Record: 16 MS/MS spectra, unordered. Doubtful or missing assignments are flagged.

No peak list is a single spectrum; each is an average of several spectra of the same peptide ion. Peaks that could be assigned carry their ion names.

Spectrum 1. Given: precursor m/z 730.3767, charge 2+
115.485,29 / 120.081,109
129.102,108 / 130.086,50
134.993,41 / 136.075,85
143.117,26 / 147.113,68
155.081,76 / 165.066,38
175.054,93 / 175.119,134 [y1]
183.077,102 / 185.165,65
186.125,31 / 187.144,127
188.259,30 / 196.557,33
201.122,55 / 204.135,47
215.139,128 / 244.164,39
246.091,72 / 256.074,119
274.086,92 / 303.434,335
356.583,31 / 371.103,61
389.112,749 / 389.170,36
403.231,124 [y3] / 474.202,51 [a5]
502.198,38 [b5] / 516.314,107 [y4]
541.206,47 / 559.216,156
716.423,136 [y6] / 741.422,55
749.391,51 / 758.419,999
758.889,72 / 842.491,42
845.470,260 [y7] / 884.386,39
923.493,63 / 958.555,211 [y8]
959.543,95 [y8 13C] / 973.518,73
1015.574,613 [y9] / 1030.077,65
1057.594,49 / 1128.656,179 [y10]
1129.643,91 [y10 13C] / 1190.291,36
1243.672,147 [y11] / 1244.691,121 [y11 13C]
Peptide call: (ac)-CADLGLETVIVER, confident
Theoretical neutral mass: 1458.7388 Da
Backbone bonds with an ion: 9 of 12
From protein: Dihydrolipoyl dehydrogenase (lpdA, P0A9P0)

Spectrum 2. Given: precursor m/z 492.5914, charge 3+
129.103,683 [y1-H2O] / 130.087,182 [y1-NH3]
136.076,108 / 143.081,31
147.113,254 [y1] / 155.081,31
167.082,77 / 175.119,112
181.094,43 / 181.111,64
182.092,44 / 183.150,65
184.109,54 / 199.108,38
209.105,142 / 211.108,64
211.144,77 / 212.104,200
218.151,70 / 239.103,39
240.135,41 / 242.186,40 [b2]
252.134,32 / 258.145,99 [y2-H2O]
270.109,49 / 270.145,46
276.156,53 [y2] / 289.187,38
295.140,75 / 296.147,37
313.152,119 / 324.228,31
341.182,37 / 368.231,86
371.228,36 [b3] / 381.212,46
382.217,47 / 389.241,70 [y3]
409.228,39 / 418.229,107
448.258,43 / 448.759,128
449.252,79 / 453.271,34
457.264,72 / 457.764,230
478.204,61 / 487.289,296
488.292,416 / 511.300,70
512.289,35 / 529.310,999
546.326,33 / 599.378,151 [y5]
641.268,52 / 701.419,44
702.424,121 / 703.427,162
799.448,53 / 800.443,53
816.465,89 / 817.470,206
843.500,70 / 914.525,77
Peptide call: LKEC(cam)CDKPLLEK, probable
Theoretical neutral mass: 1474.7524 Da
Backbone bonds with an ion: 6 of 11

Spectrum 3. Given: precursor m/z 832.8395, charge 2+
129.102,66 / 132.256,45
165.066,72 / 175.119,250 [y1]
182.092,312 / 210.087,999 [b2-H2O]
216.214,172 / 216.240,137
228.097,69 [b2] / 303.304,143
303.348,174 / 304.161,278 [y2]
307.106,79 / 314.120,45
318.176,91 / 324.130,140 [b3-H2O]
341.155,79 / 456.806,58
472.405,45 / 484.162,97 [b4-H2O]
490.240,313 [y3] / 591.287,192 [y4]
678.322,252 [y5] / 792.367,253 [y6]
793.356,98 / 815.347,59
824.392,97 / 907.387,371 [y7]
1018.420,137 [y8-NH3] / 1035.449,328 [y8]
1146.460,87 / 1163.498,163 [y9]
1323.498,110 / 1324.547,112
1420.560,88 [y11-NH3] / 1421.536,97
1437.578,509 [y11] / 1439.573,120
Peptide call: (ac)-GQNC(cam)QQDNSTWER, confident
Theoretical neutral mass: 1663.6645 Da
Backbone bonds with an ion: 10 of 12

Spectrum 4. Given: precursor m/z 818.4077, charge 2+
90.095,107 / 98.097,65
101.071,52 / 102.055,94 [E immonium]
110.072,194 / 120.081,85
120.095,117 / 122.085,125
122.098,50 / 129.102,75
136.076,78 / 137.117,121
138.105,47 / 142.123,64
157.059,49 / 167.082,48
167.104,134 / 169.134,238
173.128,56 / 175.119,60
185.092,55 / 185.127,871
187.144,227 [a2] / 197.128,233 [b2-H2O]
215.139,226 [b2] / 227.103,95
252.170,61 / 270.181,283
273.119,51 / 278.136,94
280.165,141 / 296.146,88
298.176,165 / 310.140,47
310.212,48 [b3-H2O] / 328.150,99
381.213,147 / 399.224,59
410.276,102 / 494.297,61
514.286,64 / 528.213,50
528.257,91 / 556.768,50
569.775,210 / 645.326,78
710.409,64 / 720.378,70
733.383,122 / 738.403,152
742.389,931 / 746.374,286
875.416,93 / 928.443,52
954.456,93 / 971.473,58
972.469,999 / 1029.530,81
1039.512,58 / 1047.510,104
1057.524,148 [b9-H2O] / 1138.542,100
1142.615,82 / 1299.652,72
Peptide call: LTLTM(cam)PETMSIER(cam), possible; LTLTMPETM(cam)SIER(cam), unlikely
The peaks do not settle the modification site.

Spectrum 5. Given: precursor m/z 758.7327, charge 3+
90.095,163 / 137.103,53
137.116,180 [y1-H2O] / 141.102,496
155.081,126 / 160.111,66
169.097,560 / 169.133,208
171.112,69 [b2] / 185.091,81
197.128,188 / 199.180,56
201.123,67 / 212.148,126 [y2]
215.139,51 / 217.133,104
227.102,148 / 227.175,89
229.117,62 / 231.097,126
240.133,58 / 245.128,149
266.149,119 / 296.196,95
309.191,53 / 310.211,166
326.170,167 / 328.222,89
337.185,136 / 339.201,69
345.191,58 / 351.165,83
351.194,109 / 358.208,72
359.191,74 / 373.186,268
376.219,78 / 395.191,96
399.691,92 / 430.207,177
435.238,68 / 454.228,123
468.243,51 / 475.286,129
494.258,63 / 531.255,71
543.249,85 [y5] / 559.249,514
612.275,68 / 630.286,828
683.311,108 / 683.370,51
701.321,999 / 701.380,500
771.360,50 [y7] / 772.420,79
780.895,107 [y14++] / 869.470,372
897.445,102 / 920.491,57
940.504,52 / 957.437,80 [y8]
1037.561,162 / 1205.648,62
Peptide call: IGTTEVIPGLAEK(+8)WEVSEDGK(+8), probable
Theoretical neutral mass: 2273.1762 Da
Backbone bonds with an ion: 6 of 20
From protein: Dipeptide-binding protein (dppA, P23847)

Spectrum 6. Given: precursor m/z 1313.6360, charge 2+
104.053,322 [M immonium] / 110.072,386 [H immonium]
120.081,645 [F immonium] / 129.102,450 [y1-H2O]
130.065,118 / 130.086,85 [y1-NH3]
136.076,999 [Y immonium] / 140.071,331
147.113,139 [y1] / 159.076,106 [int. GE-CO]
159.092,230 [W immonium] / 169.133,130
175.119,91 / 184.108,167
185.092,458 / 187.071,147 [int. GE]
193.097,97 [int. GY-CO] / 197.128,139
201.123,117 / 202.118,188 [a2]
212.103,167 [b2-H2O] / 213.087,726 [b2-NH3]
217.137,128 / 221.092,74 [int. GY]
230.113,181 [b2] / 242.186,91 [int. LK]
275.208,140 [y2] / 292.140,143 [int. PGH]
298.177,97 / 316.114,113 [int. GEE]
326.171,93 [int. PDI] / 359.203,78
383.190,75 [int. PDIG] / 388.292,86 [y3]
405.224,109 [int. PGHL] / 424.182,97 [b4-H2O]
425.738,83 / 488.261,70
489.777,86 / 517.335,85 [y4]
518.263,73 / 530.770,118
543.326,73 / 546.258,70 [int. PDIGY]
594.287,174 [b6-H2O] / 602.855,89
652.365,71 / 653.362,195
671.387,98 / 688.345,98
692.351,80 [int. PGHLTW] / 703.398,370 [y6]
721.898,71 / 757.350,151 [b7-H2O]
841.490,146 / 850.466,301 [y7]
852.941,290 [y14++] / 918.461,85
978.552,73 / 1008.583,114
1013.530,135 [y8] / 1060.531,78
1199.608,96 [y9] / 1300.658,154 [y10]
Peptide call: QTPDIGYM(ox)PGHLTWYFGEELKK, confident
Theoretical neutral mass: 2625.2574 Da
Backbone bonds with an ion: 11 of 21

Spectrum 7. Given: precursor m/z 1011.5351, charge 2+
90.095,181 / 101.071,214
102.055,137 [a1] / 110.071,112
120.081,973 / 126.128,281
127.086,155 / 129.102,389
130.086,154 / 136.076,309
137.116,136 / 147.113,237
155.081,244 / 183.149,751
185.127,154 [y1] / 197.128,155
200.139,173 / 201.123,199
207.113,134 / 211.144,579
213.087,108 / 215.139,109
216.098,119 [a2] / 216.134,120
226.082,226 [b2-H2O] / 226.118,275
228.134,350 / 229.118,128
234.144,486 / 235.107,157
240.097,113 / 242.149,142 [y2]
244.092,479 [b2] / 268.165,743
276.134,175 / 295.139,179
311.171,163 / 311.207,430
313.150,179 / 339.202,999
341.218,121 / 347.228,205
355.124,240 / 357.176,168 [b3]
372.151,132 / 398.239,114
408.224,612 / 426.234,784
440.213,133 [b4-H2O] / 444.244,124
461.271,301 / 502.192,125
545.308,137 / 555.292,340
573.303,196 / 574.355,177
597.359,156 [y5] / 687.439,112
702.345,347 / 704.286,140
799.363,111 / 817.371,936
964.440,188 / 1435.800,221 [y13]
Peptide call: ENITEPEILASLDELIGR(+10), probable
Theoretical neutral mass: 2021.0556 Da
Backbone bonds with an ion: 6 of 17
From protein: Sulfite reductase [NADPH] hemoprotein beta-component (cysI, P17846)

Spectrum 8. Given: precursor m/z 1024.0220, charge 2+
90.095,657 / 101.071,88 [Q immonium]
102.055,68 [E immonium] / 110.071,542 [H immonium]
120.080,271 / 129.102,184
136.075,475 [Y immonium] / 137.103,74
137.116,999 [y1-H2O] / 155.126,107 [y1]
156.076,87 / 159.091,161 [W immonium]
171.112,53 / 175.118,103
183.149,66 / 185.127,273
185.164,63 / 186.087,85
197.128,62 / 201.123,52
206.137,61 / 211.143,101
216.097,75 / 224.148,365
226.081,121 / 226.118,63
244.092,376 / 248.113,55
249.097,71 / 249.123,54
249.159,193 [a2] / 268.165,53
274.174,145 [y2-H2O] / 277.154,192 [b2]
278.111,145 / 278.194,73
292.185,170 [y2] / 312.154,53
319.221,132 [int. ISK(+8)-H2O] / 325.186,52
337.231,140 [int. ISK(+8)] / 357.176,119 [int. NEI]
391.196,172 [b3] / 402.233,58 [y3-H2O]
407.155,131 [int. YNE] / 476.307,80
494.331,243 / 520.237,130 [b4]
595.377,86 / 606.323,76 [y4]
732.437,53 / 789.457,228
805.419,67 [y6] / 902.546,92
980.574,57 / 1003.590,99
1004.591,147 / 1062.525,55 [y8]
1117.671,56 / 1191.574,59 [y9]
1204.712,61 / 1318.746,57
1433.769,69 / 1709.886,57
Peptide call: IYNEISK(+8)EAWAQWQHK(+8), confident
Theoretical neutral mass: 2046.0294 Da
Backbone bonds with an ion: 9 of 15
From protein: Probable Fe(2+)-trafficking protein (yggX, P0A8P3)

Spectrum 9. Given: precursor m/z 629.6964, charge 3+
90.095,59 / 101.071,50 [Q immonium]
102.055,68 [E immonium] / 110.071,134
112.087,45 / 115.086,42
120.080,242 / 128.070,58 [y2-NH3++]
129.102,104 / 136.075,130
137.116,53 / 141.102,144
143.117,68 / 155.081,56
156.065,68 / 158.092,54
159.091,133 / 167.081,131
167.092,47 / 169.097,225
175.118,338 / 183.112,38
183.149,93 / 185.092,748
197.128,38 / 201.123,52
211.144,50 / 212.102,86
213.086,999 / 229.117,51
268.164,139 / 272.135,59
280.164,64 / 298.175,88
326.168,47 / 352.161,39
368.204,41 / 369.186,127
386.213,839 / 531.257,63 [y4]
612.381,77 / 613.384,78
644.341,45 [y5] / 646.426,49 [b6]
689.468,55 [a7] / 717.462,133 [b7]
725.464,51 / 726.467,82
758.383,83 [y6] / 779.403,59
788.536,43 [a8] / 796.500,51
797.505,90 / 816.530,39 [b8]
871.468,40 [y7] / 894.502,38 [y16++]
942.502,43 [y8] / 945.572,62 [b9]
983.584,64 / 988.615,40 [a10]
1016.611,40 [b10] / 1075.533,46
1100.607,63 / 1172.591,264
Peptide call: VR(+10)PGILAVEALNLMQSR(+10), probable
Theoretical neutral mass: 1886.0675 Da
Backbone bonds with an ion: 9 of 16
From protein: Arabinose 5-phosphate isomerase KdsD (kdsD, P45395)

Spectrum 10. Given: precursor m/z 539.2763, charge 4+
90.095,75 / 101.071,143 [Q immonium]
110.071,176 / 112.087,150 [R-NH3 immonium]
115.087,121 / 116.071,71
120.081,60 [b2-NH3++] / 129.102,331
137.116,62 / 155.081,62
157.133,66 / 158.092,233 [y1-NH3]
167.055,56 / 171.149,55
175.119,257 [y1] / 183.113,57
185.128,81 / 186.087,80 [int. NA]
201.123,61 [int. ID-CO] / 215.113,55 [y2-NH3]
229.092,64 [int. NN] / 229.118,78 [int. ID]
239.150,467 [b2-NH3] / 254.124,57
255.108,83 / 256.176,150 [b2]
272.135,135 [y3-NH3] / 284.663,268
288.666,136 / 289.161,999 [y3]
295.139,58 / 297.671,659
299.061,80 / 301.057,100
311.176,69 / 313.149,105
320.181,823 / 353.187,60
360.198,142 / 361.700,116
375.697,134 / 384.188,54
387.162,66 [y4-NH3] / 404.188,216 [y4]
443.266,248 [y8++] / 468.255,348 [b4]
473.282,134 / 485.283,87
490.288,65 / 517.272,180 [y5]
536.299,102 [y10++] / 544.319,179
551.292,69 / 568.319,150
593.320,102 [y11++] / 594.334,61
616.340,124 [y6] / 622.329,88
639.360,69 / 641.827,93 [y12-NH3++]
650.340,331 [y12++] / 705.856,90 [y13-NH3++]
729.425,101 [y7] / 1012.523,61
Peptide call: VRPDM(cam)AQNNADRLVIDGGR, probable
Theoretical neutral mass: 2153.0760 Da
Backbone bonds with an ion: 12 of 18
From protein: Antigen 43 (flu, P39180)

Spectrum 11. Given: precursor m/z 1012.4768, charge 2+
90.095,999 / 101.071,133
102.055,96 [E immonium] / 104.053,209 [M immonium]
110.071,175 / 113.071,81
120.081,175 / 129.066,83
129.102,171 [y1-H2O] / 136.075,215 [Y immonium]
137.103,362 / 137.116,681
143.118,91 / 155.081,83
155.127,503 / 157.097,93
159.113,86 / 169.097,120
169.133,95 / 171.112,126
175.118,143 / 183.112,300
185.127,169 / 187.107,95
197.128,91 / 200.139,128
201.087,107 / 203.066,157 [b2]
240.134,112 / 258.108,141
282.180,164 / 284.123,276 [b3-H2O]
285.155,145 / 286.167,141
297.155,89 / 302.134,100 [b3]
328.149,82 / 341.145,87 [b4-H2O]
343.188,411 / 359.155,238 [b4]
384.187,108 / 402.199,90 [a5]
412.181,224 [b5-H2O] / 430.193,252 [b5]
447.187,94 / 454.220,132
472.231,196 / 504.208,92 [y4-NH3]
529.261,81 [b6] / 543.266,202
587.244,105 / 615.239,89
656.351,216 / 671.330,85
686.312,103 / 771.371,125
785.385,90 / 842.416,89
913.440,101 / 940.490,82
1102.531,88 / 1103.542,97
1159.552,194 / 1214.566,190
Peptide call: DSVGAVVM(cam)GPYADLAEGM(cam)K, likely; DSVGAVVM(cam)GPYAD(cam)LAEGMK, unlikely; DSVGAVVM(cam)GPYADLAE(cam)GMK, unlikely
The peaks do not settle the modification site.
From protein: ATP synthase subunit alpha (atpA, P0ABB0)

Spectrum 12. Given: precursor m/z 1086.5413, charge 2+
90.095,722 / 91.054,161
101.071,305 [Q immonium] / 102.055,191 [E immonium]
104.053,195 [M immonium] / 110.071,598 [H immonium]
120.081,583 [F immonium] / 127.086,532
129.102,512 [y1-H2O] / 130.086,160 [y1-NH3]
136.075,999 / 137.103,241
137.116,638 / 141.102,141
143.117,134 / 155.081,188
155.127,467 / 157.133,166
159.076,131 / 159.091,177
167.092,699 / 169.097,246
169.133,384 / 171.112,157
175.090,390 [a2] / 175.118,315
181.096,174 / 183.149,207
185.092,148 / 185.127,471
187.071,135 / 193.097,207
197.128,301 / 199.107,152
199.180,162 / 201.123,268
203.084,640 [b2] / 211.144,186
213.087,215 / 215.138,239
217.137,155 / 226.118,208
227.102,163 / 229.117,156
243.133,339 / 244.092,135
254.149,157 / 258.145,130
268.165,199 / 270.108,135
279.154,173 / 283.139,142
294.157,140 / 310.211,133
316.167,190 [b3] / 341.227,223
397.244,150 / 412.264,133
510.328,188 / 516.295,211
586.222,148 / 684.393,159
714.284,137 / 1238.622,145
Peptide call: AMIE(cam)AGAAAVH(cam)FEDQLASVK, unlikely; AMIEAGAAAVH(cam)FED(cam)QLASVK, unlikely; AMIEAGAAAVH(cam)FE(cam)DQLASVK, unlikely; M(ox)QHQVNVSARFNPETLER, unlikely

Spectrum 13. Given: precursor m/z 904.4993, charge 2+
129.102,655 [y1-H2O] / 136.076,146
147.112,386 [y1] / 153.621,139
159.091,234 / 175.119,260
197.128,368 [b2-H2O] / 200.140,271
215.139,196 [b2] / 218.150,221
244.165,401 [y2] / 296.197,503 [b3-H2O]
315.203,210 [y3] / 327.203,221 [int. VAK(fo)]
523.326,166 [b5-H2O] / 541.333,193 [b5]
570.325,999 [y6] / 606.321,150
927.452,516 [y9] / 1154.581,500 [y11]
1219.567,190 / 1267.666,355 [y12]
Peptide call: LTVAK(fo)LNIDQNPGTAPK, confident
Theoretical neutral mass: 1806.9840 Da
Backbone bonds with an ion: 8 of 16
From protein: Thioredoxin 1 (trxA, P0AA25)

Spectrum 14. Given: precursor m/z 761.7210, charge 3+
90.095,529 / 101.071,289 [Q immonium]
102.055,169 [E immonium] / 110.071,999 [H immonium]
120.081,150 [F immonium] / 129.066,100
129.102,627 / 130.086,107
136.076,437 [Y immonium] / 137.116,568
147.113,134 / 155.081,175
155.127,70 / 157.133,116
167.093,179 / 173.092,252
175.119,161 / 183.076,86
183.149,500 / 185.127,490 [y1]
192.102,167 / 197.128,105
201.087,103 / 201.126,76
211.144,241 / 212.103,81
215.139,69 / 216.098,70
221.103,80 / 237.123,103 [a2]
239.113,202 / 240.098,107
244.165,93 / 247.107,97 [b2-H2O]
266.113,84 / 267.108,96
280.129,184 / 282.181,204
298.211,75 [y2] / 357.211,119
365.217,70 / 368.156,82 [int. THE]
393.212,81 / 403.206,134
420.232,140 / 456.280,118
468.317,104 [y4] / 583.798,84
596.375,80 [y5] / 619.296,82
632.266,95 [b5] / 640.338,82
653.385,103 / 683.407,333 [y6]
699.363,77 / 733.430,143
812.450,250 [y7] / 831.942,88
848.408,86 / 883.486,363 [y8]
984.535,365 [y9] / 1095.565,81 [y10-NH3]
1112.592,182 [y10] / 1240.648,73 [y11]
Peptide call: YTTHEQFK(+8)QQTAESQAVIR(+10), confident
Theoretical neutral mass: 2282.1410 Da
Backbone bonds with an ion: 11 of 18
From protein: D-ribose pyranase (rbsD, P04982)

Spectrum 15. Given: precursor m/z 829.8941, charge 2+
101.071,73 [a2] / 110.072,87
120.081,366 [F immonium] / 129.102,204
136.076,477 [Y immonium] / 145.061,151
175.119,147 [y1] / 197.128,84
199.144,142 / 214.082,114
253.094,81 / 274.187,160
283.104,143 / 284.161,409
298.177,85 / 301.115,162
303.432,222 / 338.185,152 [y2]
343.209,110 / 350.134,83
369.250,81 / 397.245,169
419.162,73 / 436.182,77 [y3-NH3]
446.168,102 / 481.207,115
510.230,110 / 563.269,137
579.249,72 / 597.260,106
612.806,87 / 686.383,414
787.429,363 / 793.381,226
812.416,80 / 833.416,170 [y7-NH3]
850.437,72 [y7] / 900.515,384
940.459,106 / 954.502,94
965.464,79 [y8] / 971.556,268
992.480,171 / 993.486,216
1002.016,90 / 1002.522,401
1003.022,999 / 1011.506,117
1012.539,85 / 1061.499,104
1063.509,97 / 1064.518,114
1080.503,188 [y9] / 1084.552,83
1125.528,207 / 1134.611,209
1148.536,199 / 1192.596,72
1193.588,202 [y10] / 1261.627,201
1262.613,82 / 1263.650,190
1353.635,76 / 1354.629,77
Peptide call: AGFW(kyn)LDDAQVVDYR, probable
Theoretical neutral mass: 1657.7736 Da
Backbone bonds with an ion: 6 of 13
From protein: Crossover junction endodeoxyribonuclease RusA (rusA, P0AG74)

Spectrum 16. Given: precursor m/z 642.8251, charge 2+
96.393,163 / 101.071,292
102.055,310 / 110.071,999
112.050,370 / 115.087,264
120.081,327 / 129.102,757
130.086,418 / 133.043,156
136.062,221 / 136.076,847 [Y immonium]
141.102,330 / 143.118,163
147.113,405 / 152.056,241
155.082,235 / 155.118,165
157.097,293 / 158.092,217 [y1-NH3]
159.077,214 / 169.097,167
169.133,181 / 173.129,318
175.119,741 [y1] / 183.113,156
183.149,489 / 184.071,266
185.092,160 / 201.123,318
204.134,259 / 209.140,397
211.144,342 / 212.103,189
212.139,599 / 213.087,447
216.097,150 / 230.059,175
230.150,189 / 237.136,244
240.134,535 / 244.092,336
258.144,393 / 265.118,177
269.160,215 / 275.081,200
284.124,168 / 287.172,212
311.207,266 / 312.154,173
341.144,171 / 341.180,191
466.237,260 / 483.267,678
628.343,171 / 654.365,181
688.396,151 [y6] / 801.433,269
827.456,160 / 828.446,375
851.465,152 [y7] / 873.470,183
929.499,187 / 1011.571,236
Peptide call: GSSTTYDVVSIR, probable
Theoretical neutral mass: 1283.6357 Da
Backbone bonds with an ion: 3 of 11

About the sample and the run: Source species: Escherichia coli. Tandem mass spectra were obtained by HCD.